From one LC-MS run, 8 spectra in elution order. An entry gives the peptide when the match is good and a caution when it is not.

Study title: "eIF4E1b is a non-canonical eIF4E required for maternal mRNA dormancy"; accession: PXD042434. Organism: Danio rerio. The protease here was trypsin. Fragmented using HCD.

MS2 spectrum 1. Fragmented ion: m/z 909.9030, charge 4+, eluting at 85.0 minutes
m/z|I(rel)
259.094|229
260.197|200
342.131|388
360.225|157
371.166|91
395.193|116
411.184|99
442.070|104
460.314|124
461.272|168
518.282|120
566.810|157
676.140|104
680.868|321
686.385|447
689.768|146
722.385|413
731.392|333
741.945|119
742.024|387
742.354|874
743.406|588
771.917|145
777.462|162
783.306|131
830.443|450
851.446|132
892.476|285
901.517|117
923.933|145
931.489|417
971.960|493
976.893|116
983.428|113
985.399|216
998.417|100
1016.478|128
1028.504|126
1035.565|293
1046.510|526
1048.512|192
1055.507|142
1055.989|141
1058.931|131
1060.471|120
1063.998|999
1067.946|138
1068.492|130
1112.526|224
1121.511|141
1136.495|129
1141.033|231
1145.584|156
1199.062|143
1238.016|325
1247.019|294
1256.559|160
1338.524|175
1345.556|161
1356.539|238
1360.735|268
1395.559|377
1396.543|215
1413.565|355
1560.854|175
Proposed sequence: EETVNSHNSQDDGPPSPSSFLEDVDTSGPQTGGVK with a sodium ion in place of a proton (+21.982 Da) (unlocalised), probability 40%
Measured neutral mass: 3635.583 Da
Annotation: b2 at 259.094 | b3-H2O at 342.131 | y4 at 360.225 | y5 at 461.272 | y7 at 686.385 | y8 at 743.406 | y9 at 830.443 | y10 at 931.489 | y19^2+ at 971.960 | b9 at 998.417 | y11-H2O at 1028.504 | y11 at 1046.510 | y21^2+ at 1063.998 | y22^2+ at 1112.526 | y23^2+ at 1141.033 | y12 at 1145.584 | b23-NH3^2+ at 1238.016 | b12-H2O at 1338.524 | b12 at 1356.539 | b13-H2O at 1395.559 | b13-NH3 at 1396.543 | b13 at 1413.565

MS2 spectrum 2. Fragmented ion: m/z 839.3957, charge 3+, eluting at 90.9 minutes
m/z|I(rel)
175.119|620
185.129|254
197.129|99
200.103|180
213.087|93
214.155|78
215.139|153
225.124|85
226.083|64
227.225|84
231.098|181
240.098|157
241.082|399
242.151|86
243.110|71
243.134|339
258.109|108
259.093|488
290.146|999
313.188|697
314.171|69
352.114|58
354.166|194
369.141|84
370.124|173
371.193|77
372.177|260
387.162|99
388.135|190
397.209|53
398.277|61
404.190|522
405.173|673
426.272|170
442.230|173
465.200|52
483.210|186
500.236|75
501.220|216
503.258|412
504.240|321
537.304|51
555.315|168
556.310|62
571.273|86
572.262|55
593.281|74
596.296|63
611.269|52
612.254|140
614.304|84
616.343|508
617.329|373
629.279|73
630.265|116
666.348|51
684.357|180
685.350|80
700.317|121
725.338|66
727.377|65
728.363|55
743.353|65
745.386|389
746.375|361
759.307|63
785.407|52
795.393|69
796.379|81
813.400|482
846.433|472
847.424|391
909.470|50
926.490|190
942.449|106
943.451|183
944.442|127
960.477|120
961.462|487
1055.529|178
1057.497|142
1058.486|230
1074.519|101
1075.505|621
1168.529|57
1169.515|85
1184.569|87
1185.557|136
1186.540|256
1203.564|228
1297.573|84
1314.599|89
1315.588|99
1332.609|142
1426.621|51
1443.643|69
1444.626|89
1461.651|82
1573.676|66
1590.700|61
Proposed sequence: IAQLEEELEEEQNN(+0.98)TELVNDR, probability 60% / IAQLEEELEEEQN(+0.98)NTELVNDR, probability 35%
The fragments leave the site open.
Protein match: Myosin-9 isoform X1 (myh9b, A0AC58J082)
Measured neutral mass: 2515.165 Da
Annotation (first sequence): y1 at 175.119 | b2 at 185.129 | AQ internal at 200.103 | TE-H2O internal at 213.087 | QL-CO internal at 214.155 | LE-CO internal at 215.139 | LE-H2O internal at 225.124 | TE internal at 231.098 | EQ-H2O internal at 240.098 | EE-H2O internal at 241.082 | QL internal at 242.151 | QN internal at 243.110 | LE internal at 243.134 | EQ internal at 258.109 | EE internal at 259.093 | y2 at 290.146 | b3 at 313.188 | LEE-H2O internal at 354.166 | EEE-H2O internal at 370.124 | QLE internal at 371.193 | LEE internal at 372.177 | y3-NH3 at 387.162 | EEE internal at 388.135 | a4 at 398.277 | y3 at 404.190 | b4 at 426.272 | AQLE internal at 442.230 | QLEE internal at 500.236 | LEEE internal at 501.220 | y4 at 503.258 | b5-H2O at 537.304 | b5 at 555.315 | y10-H2O^2+ at 593.281 | y5 at 616.343 | b6-H2O at 666.348 | b6 at 684.357 | y6-H2O at 727.377 | y6-NH3 at 728.363 | y6 at 745.386 | a7 at 785.407 | b7-H2O at 795.393 | b7-NH3 at 796.379 | b7 at 813.400 | y7 at 846.433 | b8 at 926.490 | y8-H2O at 943.451 | y8-NH3 at 944.442 | y8 at 961.462 | b9 at 1055.529 | y9-H2O at 1057.497 | y9-NH3 at 1058.486 | y9 at 1075.505 | b10 at 1184.569 | y10-H2O at 1185.557 | y10-NH3 at 1186.540 | y10 at 1203.564 | y11-H2O at 1314.599 | y11-NH3 at 1315.588 | y11 at 1332.609 | y12-H2O at 1443.643 | y12-NH3 at 1444.626 | y12 at 1461.651 | y13-NH3 at 1573.676 | y13 at 1590.700

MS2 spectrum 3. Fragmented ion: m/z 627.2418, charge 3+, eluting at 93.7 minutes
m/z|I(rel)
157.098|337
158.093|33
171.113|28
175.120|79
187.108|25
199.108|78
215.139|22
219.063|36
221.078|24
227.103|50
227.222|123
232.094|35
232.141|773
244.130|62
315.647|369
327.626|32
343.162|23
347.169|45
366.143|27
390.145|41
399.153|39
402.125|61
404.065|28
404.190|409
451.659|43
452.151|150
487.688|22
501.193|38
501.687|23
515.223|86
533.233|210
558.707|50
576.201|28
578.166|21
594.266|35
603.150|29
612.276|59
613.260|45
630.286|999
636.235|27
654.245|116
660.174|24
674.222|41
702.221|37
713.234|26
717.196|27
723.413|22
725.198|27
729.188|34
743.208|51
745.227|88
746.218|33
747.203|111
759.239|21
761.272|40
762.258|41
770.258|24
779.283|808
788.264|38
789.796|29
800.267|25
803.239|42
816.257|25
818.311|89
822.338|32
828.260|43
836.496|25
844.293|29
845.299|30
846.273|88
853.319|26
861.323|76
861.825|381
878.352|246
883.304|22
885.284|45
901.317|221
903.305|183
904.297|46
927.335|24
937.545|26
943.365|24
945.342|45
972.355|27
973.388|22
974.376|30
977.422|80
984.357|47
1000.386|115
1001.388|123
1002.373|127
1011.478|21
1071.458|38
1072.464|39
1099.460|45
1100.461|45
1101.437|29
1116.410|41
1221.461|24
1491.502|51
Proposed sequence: GVSGSC(+45.99)NIDVVC(+45.99)PEGDGR, carrying an aluminium ion in place of three protons (+23.958 Da) at an undetermined site, probability 40%
Measured neutral mass: 1878.704 Da
Annotation: b2 at 157.098 | y1-NH3 at 158.093 | y1 at 175.120 | VS internal at 187.108 | PE-CO internal at 199.108 | PE internal at 227.103 | SGS internal at 232.094 | y2 at 232.141 | b3 at 244.130 | y6^2+ at 315.647 | y3 at 347.169 | y7^2+ at 390.145 | PEGD internal at 399.153 | y4 at 404.190 | y5-H2O at 515.223 | y5 at 533.233 | y10^2+ at 558.707 | y6-H2O at 612.276 | y6-NH3 at 613.260 | y6 at 630.286 | y7-H2O at 761.272 | y7-NH3 at 762.258 | y7 at 779.283 | y8-NH3 at 861.323 | y8 at 878.352 | b9-H2O at 885.284 | y9 at 977.422 | b10-H2O at 984.357 | b11 at 1101.437 | y10 at 1116.410

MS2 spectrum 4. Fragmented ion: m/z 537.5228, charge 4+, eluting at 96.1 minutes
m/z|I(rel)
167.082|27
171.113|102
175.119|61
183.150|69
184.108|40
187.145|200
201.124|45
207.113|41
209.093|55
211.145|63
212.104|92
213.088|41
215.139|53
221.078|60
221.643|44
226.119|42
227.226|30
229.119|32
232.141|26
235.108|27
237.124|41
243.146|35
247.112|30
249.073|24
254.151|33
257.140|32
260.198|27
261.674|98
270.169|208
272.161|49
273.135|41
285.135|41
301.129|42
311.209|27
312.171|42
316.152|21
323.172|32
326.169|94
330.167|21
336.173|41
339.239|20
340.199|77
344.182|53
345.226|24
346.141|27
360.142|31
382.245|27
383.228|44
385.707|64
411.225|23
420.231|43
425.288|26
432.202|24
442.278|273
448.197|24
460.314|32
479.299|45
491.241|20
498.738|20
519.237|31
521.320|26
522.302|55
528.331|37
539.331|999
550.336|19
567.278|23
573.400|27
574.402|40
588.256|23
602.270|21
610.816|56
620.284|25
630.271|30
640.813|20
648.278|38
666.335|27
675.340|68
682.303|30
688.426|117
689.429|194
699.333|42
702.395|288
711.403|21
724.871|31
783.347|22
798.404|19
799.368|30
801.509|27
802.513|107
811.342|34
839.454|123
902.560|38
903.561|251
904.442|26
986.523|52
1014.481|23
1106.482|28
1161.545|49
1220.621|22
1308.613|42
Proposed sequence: PNKPLC[+45.9877]VESFFHYPPLGR, probability 90%
Protein match: Elongation factor 1-alpha (eef1a1l3, Q7ZWA1)
Measured neutral mass: 2146.062 Da
Annotation: LG internal at 171.113 | y1 at 175.119 | PL-CO internal at 183.150 | a2 at 184.108 | VE-CO internal at 201.124 | SF-CO internal at 207.113 | PL internal at 211.145 | b2 at 212.104 | C[+45.9877]V-CO internal at 221.078 | y4^2+ at 221.643 | VE internal at 229.119 | y2 at 232.141 | SF internal at 235.108 | NK internal at 243.146 | C[+45.9877]V internal at 249.073 | FH-CO internal at 257.140 | y5^2+ at 270.169 | HY-CO internal at 273.135 | FH internal at 285.135 | HY internal at 301.129 | VES internal at 316.152 | b3-NH3 at 323.172 | KPL internal at 339.239 | b3 at 340.199 | y3 at 345.226 | PLC[+45.9877] internal at 360.142 | y7^2+ at 420.231 | FFH internal at 432.202 | y4 at 442.278 | FHY internal at 448.197 | b9-H2O^2+ at 498.738 | SFFH internal at 519.237 | y5-NH3 at 522.302 | y5 at 539.331 | b5 at 550.336 | PLC[+45.9877]VE internal at 588.256 | y10^2+ at 610.816 | y11-H2O^2+ at 666.335 | y11^2+ at 675.340 | b6-NH3 at 682.303 | b6 at 699.333 | y6 at 702.395 | y12^2+ at 724.871 | b7 at 798.404 | y13^2+ at 799.368 | y7 at 839.454 | y15^2+ at 904.442 | y8 at 986.523 | b9 at 1014.481 | b10 at 1161.545 | y10 at 1220.621 | b11 at 1308.613

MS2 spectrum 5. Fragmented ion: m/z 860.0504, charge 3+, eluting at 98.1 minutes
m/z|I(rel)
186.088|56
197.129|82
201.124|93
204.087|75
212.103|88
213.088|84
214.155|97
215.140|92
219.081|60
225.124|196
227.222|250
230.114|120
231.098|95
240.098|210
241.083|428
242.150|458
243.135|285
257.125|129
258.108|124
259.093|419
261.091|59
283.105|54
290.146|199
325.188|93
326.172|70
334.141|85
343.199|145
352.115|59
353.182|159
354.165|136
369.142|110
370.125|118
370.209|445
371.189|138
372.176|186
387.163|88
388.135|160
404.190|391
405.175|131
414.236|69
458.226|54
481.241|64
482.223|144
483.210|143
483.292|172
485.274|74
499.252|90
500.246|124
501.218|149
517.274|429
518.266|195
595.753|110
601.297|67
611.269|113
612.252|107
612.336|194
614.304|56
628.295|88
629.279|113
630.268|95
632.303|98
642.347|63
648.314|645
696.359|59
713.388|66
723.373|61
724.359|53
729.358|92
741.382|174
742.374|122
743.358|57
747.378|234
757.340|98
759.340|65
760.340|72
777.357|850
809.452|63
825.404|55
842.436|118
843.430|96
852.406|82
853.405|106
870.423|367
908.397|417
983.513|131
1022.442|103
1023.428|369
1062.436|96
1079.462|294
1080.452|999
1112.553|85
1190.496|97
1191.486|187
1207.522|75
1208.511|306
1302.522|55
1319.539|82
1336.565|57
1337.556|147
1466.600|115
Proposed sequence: IQQLEEELEEEQGN(+0.98)MEMLNDR, probability 90% / IQQLEEELEEEQ(+0.98)GNMEMLNDR, probability 5%
The fragments leave the site open.
Intensity explained: 71%
Protein match: Myosin-11a isoform X1 (myh11a, A0A8M9QFE6)
Measured neutral mass: 2577.129 Da
Order not shown by the fragments: I1-Q2, D20-R21
Annotation (first sequence): QG internal at 186.088 | a2 at 214.155 | LE-CO internal at 215.140 | b2-NH3 at 225.124 | EQ-CO internal at 230.114 | EE-CO internal at 231.098 | EQ-H2O internal at 240.098 | EE-H2O internal at 241.083 | b2 at 242.150 | LE internal at 243.135 | QQ internal at 257.125 | EQ internal at 258.108 | EE internal at 259.093 | ME internal at 261.091 | y2 at 290.146 | b3-NH3 at 353.182 | LEE-H2O internal at 354.165 | EEE-H2O internal at 370.125 | b3 at 370.209 | LEE internal at 372.176 | y3-NH3 at 387.163 | EEE internal at 388.135 | y3 at 404.190 | b4 at 483.292 | QQLE internal at 499.252 | y4-NH3 at 500.246 | LEEE internal at 501.218 | y4 at 517.274 | y10-H2O^2+ at 595.753 | b5 at 612.336 | y5 at 648.314 | a6 at 713.388 | b6-H2O at 723.373 | b6-NH3 at 724.359 | b6 at 741.382 | y6-H2O at 759.340 | y6-NH3 at 760.340 | y6 at 777.357 | b7-H2O at 852.406 | b7-NH3 at 853.405 | b7 at 870.423 | y7 at 908.397 | b8 at 983.513 | y8 at 1023.428 | y9-H2O at 1062.436 | y9 at 1080.452 | b9 at 1112.553 | y10-H2O at 1190.496 | y10-NH3 at 1191.486 | y10 at 1208.511 | y11-H2O at 1319.539 | y11 at 1337.556 | y12 at 1466.600

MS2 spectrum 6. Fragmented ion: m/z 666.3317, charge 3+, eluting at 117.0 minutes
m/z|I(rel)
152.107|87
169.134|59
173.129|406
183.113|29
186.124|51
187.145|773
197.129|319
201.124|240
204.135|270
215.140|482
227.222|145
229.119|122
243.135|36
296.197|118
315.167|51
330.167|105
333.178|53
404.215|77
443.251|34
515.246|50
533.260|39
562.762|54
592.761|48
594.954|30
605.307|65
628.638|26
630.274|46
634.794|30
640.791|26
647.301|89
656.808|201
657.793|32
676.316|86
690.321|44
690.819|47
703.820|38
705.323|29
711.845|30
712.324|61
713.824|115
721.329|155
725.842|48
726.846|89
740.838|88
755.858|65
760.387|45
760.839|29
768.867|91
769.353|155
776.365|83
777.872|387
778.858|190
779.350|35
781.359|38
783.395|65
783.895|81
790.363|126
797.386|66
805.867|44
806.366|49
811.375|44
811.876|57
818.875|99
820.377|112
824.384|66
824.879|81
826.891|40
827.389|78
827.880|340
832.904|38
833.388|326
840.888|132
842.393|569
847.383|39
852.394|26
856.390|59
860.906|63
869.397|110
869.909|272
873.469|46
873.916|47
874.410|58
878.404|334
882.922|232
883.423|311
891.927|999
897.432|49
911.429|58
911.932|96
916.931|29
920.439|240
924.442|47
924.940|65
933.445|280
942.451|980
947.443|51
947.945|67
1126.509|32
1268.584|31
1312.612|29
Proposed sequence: unassigned
Measured neutral mass: 1995.973 Da

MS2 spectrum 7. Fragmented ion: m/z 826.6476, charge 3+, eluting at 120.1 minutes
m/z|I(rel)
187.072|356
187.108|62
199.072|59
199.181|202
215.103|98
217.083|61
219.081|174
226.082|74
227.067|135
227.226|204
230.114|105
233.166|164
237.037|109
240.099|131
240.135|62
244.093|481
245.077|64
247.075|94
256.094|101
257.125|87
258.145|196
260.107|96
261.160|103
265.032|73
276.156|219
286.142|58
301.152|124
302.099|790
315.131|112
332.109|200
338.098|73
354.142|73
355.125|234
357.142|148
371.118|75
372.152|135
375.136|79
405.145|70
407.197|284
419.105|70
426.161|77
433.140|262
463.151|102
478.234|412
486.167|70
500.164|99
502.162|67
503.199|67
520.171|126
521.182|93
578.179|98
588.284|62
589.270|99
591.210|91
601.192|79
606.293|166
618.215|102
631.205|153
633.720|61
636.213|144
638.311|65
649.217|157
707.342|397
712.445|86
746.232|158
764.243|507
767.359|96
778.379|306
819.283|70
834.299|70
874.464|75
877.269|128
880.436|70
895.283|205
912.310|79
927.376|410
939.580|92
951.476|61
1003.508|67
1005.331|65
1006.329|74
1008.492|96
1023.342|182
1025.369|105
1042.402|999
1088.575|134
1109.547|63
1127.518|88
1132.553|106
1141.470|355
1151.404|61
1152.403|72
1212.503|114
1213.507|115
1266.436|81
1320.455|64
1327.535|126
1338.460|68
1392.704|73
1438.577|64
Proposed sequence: N[+0.9840]ADMSEDMQQDAVDC[+45.9877]ATQAMEK, probability 90%
Measured neutral mass: 2476.921 Da
Annotation: b2 at 187.072 | VD-CO internal at 187.108 | SE-H2O internal at 199.072 | VD internal at 215.103 | SE internal at 217.083 | MS internal at 219.081 | ED-H2O internal at 227.067 | TQ internal at 230.114 | DC[+45.9877]-CO internal at 237.037 | QD internal at 244.093 | ED internal at 245.077 | DM internal at 247.075 | QQ internal at 257.125 | y2-H2O at 258.145 | MQ internal at 260.107 | DC[+45.9877] internal at 265.032 | y2 at 276.156 | DAV internal at 286.142 | ATQ internal at 301.152 | b3 at 302.099 | QDA internal at 315.131 | SED internal at 332.109 | QQD internal at 372.152 | DMQ internal at 375.136 | a4 at 405.145 | y3 at 407.197 | b4 at 433.140 | DMSE internal at 463.151 | y4 at 478.234 | b5-H2O at 502.162 | b5 at 520.171 | y5-H2O at 588.284 | y5-NH3 at 589.270 | y5 at 606.293 | b6-H2O at 631.205 | b6 at 649.217 | y6 at 707.342 | b7-H2O at 746.232 | b7 at 764.243 | y7 at 778.379 | b8-H2O at 877.269 | b8 at 895.283 | y8 at 927.376 | b9-H2O at 1005.331 | b9-H2O isotope at 1006.329 | b9 at 1023.342 | y9-NH3 at 1025.369 | y9 at 1042.402 | y10 at 1141.470 | b10 at 1151.404 | b10 isotope at 1152.403 | y11 at 1212.503 | y11 isotope at 1213.507 | b11 at 1266.436 | y12 at 1327.535 | y13-NH3 at 1438.577

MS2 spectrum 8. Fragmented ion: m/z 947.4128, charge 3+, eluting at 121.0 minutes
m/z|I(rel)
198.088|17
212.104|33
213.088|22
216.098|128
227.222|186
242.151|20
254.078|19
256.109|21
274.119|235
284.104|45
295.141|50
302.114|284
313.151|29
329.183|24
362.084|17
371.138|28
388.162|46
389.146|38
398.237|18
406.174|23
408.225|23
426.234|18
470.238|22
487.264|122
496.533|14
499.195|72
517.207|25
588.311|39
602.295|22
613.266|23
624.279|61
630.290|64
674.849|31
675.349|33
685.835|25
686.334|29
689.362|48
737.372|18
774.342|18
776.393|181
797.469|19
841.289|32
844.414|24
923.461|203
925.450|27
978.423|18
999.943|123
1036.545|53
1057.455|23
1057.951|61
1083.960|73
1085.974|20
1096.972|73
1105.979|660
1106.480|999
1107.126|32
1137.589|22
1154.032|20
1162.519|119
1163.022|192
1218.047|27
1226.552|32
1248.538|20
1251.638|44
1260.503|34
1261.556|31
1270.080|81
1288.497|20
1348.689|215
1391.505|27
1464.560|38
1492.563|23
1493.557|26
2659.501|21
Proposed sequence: no confident match
Measured neutral mass: 2839.217 Da